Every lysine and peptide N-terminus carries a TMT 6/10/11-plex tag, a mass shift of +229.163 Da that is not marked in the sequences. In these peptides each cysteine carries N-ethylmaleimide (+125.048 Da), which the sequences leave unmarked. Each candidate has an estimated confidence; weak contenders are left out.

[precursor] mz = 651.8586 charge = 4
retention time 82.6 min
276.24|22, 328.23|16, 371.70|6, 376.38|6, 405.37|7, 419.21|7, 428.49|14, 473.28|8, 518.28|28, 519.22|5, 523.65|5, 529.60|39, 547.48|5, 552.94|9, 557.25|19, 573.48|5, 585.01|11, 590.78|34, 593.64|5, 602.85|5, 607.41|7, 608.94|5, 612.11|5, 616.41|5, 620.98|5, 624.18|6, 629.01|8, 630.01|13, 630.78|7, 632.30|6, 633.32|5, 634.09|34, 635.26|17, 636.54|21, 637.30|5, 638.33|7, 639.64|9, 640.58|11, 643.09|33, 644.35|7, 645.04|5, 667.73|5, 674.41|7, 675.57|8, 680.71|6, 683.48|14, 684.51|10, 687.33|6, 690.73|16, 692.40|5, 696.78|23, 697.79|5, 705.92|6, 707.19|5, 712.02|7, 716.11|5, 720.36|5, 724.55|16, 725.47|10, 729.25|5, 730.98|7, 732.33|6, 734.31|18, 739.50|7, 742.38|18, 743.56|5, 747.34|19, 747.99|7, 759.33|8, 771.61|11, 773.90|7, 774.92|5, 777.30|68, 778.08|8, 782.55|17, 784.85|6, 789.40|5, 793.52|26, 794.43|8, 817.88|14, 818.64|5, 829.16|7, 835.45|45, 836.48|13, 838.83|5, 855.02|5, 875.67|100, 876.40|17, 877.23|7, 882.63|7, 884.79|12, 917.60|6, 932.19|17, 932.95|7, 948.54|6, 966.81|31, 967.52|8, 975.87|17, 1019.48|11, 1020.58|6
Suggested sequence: LTLYDIAHT[Dehydrated]PGVAADLSHIETR (prob. 80%)
Measured neutral mass: 2603.405 Da
Interpreted peaks:
276.24,y2
328.23,y5++
518.28,y4
519.22,y4 iso1
529.60,y15+++
557.25,b3 or y10++
590.78,y17+++
638.33,y5-NH3
683.48,y13++ or y19+++
720.36,b4
742.38,y6
743.56,y6 iso1
777.30,b20+++
782.55,b13++
793.52,y15++
817.88,b14++
835.45,b5
836.48,b5 iso1
875.67,b15++
932.19,b16++
948.54,b6
1019.48,b7
1020.58,b7 iso1

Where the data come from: Sample from Mus musculus. Protease for the digest: trypsin. Spectra were recorded on LTQ Orbitrap Velos using CID fragmentation. Fragment tolerance: 0.5 m/z.